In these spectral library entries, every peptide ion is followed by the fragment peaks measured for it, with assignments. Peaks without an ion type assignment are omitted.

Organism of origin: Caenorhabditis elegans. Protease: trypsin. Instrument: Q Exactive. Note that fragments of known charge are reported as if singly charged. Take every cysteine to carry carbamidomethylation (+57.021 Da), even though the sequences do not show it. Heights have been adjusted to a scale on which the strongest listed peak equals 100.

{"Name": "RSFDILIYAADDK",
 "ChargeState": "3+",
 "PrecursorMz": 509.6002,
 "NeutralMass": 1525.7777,
 "m_z": [147.112,262.138,448.200,506.234,519.246,619.326,682.302,704.409,732.408],
 "abundance": [55,57,25,100,30,45,74,46,57],
 "annotation": ["y1","y2","y4","b4","y5","b5","y6","a6","b6"]}
Reliability: secure, 99%

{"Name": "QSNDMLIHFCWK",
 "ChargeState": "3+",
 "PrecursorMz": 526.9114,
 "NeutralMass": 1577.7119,
 "m_z": [147.113,159.092,230.077,251.151,308.103,333.192,427.157,428.141,445.166,445.719,493.222,502.260,521.239,558.196,640.290,671.280,777.351,890.432],
 "abundance": [22,11,6,4,4,10,16,15,5,3,16,4,4,6,34,9,100,15],
 "annotation": ["y1","imm W","int ND","int IH","int FC","y2","b4-H2O","b4-NH3","b4","y6++","y3","y7++","p-NH3+++","b5-H2O","y4","b6-H2O","y5","y6"]}
Reliability: secure, 99%